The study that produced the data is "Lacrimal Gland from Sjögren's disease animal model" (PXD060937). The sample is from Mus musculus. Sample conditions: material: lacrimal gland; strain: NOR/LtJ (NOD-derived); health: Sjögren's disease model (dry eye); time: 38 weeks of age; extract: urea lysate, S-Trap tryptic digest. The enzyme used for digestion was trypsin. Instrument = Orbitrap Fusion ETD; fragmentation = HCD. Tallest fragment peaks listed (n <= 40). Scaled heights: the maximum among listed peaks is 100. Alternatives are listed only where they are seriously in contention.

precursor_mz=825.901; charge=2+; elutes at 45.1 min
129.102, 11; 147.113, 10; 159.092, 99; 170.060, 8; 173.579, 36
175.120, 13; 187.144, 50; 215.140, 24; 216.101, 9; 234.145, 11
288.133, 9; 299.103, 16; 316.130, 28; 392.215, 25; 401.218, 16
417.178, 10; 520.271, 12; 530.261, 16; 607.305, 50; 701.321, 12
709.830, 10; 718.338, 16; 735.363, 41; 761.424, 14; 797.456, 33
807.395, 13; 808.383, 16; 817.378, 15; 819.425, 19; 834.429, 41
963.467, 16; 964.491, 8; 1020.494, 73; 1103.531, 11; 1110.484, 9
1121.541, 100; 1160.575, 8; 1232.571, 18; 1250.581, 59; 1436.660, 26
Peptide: TLWETGEVQSQSASK
Conf.: 99%
Modifications: none
Chemical formula: C70H111N19O27
Monoisotopic mass: 1649.7897 Da
Matched intensity: 79%
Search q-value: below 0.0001
Species: Mus musculus
Peak assignments:
147.113  y1
234.145  y2
392.215  y4
520.271  y5
607.305  y6
735.363  y7
834.429  y8
963.467  y9
1020.494  y10
1121.541  y11
1250.581  y12
1436.660  y13
215.140  b2
401.218  b3
530.261  b4
817.378  b7
129.102  y1-H2O
718.338  y7-NH3
1103.531  y11-H2O
1232.571  y12-H2O
709.830  y13-H2O(2+)
187.144  a2
288.133  int(WE-CO)
316.130  int(WE)
417.178  int(WET)
159.092  imm(W)